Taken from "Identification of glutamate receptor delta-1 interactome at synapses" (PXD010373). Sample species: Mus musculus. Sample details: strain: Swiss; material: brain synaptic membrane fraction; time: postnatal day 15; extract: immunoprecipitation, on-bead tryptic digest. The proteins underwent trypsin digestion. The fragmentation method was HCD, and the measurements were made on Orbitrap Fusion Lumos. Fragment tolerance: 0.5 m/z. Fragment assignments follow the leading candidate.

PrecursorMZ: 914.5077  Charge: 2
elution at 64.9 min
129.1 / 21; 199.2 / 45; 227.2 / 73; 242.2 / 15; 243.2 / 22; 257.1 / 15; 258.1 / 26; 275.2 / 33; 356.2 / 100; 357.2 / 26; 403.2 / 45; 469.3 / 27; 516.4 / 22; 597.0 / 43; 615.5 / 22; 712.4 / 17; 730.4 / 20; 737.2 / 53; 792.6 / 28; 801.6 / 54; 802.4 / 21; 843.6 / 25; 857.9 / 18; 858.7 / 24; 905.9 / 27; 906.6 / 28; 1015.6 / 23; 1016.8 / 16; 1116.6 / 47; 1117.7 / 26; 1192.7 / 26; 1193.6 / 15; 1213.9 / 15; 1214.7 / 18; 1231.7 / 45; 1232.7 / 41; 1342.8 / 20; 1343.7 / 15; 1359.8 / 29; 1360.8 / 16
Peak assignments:
| m/z | ion |
|---|---|
| 275.2 | y2 |
| 403.2 | y3 |
| 516.4 | y4 |
| 615.5 | y5 |
| 730.4 | y6 |
| 843.6 | y7 |
| 1015.6 | y9 |
| 1116.6 | y10 |
| 1231.7 | y11 |
| 1359.8 | y12 |
| 737.2 | y13^2+ |
| 801.6 | y14^2+ |
| 857.9 | y15^2+ |
| 227.2 | b2 |
| 356.2 | b3 |
| 469.3 | b4 |
| 712.4 | b6 |
| 129.1 | y1-18 |
| 258.1 | y2-17 |
| 1214.7 | y11-17 |
| 1342.8 | y12-17 |
| 792.6 | y14-18^2+ |
| 199.2 | a2 |
| 905.9 | parent-18^2+ |
| 357.2 | b3 M+1 |
| 1016.8 | y9 M+1 |
| 1117.7 | y10 M+1 |
| 1232.7 | y11 M+1 |
| 1343.7 | y12-17 M+1 |
| 1360.8 | y12 M+1 |
Putative peptide: ILELQDTGDLDVLKQK, probability 0.99
Modifications: none
Molecular formula: C80H138N20O28
Mass error: +1.0 ppm
Intensity explained: 81%
Bonds covered: 13 of 15
Protein's organism: Mus musculus
Observed mass: 1827.001 Da